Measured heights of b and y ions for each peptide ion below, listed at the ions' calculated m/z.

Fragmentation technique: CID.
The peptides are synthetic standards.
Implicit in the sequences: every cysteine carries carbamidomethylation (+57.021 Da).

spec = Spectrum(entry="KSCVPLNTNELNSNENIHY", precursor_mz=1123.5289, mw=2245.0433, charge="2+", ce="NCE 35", mz=np.array([319.140, 376.165, 432.224, 475.233, 546.267, 552.259, 572.286, 675.310, 685.370, 781.348, 786.378, 789.353, 799.413, 837.890, 850.899, 876.385, 886.416, 900.461, 907.921, 935.950, 964.463, 990.428, 1014.504, 1015.965, 1032.992, 1059.481, 1103.512, 1143.546, 1232.554, 1256.630, 1346.597, 1370.673, 1447.645, 1457.705, 1561.688, 1571.748, 1674.772, 1700.791, 1771.825, 1814.834, 1870.893, 1927.918]), I=np.array([5, 1, 3, 18, 6, 2, 2, 5, 9, 2, 2, 7, 8, 1, 2, 21, 24, 6, 2, 5, 8, 30, 10, 12, 100, 21, 22, 9, 10, 20, 16, 14, 18, 5, 17, 6, 4, 12, 91, 7, 4, 40]), ion=["y2", "b3", "y3", "b4", "y4", "y9 2+", "b5", "y5", "b6", "y13 2+", "b14 2+", "y6", "b7", "y14 2+", "b15 2+", "y7", "y15 2+", "b8", "b16 2+", "y16 2+", "b17 2+", "y8", "b9", "y17 2+", "b18 2+", "y18 2+", "y9", "b10", "y10", "b11", "y11", "b12", "y12", "b13", "y13", "b14", "y14", "b15", "y15", "b16", "y16", "b17"])

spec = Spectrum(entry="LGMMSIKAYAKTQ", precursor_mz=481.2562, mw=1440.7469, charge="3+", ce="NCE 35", mz=np.array([171.113, 302.153, 305.663, 341.182, 376.219, 405.229, 416.725, 433.194, 447.256, 461.771, 498.256, 505.287, 570.808, 597.822, 610.320, 633.310, 636.328, 648.346, 664.839, 681.357, 832.442]), I=np.array([3, 3, 2, 1, 1, 5, 2, 3, 7, 3, 1, 25, 43, 2, 4, 2, 67, 8, 100, 6, 1]), ion=["b2", "b3", "y5 2+", "y6 2+", "y3", "y7 2+", "b8 2+", "b4", "y4", "y8 2+", "b9 2+", "y9 2+", "y10 2+", "b11 2+", "y5", "b6", "y11 2+", "b12 2+", "y12 2+", "y6", "b8"])

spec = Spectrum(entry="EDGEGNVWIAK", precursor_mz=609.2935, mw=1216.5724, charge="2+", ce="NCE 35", mz=np.array([218.150, 245.077, 331.234, 365.716, 431.141, 458.748, 487.259, 488.162, 517.313, 544.772, 602.205, 616.382, 701.274, 730.425, 787.446, 887.353, 916.489, 973.510, 1000.437, 1071.474]), I=np.array([26, 5, 37, 5, 9, 9, 16, 7, 100, 7, 5, 35, 28, 28, 79, 7, 9, 26, 7, 9]), ion=["y2", "b2", "y3", "y6 2+", "b4", "y8 2+", "y9 2+", "b5", "y4", "y10 2+", "b6", "y5", "b7", "y6", "y7", "b8", "y8", "y9", "b9", "b10"])

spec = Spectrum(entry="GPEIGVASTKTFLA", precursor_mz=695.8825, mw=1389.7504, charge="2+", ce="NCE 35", mz=np.array([203.139, 284.124, 350.207, 397.208, 451.255, 454.230, 470.759, 521.282, 553.298, 554.324, 579.350, 594.817, 624.335, 651.359, 667.372, 680.398, 711.367, 767.430, 812.415, 838.467, 937.535, 940.510, 994.557, 1041.557, 1107.641, 1188.626]), I=np.array([4, 13, 2, 10, 5, 9, 1, 3, 37, 9, 19, 15, 44, 100, 10, 20, 7, 43, 9, 64, 19, 14, 45, 15, 9, 48]), ion=["y2", "b3", "y3", "b4", "y4", "b5", "b10 2+", "b11 2+", "b6", "y11 2+", "y5", "b12 2+", "b7", "b13 2+", "y13 2+", "y6", "b8", "y7", "b9", "y8", "y9", "b10", "y10", "b11", "y11", "b12"])

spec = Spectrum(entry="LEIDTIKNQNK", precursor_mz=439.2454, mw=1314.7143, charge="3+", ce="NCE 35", mz=np.array([147.113, 243.134, 261.156, 316.180, 356.218, 372.722, 389.214, 407.239, 423.246, 464.261, 471.245, 480.759, 503.257, 528.290, 537.301, 572.293, 585.312, 601.822, 631.352, 685.377, 744.436, 813.472, 845.484, 960.511]), I=np.array([6, 44, 8, 22, 23, 27, 15, 11, 20, 3, 19, 15, 2, 27, 100, 31, 10, 40, 32, 8, 10, 1, 2, 1]), ion=["y1", "b2", "y2", "y5 2+", "b3", "y6 2+", "y3", "b7 2+", "y7 2+", "b8 2+", "b4", "y8 2+", "y4", "b9 2+", "y9 2+", "b5", "b10 2+", "y10 2+", "y5", "b6", "y6", "b7", "y7", "y8"])